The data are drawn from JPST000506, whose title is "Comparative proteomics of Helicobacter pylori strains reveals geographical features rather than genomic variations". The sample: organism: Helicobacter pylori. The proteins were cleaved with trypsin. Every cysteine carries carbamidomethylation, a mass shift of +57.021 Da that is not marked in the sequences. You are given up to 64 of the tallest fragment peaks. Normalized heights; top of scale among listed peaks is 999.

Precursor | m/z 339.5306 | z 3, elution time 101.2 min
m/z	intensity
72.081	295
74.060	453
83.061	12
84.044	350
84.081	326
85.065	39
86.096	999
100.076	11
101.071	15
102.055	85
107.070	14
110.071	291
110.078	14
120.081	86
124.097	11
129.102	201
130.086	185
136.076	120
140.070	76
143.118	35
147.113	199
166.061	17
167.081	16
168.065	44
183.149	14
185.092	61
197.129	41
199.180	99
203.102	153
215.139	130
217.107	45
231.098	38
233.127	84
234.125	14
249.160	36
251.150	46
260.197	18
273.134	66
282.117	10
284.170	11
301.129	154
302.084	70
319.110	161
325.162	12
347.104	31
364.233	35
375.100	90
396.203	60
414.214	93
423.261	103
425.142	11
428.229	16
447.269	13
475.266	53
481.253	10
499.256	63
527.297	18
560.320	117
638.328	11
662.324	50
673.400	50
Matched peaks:
ion	m/z
immonium L/I	86.096
y1(2+)	74.060
immonium E-H2O	84.044
immonium K-NH3	84.081
immonium H	110.071
y1-H2O	129.102
y1	147.113
y1-NH3	130.086
int. HY	301.129
a2	203.102
immonium Y	136.076
y4	560.320
y3	423.261
int. IHY	414.214
immonium E	102.055
int. HY-CO	273.134
y5	673.400
int. IH	251.150
b2	231.098
int. LIH	364.233
y2	260.197
int. LIHY	527.297
Leading candidate: TELIHYIK (99%)
Modifications: none
Monoisotopic mass: 1015.5702 Da
Error: -0.3 ppm
Bond coverage: 6 of 7
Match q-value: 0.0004
Source protein: Phosphoenolpyruvate synthase (ppsA, P56070)
Protein positions: 150-157
Species: Helicobacter pylori
Residues the ladder does not order: T1-E2